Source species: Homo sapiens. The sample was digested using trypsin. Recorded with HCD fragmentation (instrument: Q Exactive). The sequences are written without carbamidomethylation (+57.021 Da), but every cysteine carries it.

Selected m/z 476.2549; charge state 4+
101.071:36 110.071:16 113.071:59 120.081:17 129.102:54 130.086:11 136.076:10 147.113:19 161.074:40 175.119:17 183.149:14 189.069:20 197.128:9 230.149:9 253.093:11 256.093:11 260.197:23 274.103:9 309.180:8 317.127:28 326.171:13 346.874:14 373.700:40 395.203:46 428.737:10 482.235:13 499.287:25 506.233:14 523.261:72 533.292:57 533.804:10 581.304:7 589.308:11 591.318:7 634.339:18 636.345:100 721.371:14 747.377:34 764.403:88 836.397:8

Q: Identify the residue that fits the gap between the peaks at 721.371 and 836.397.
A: Taking the difference yields 115.026, in agreement with aspartate (D), residue mass 115.027.

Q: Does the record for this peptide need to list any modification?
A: None to report.

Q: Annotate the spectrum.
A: 147.113: y1+, 260.197: y2+, 533.292: y5+, 634.339: y6+, 721.371: y7+, 836.397: y8+, 230.149: b2+, 482.235: b4+, 581.304: b5+, 428.737: b7++, 533.804: b9++, 591.318: b10++, 129.102: y1-H2O+, 130.086: y1-NH3+, 256.093: internal GSE-H2O, 274.103: internal GSE, 326.171: internal PLD, 110.071: immonium H, 120.081: immonium F

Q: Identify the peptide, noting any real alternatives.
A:
  TKHDVKFPLDSTGSELK, near certain, 99%

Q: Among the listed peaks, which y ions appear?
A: y1, y2, y5, y6, y7 and y8.

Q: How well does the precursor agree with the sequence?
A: The error is +0.6 ppm relative to the theoretical m/z of 476.2546.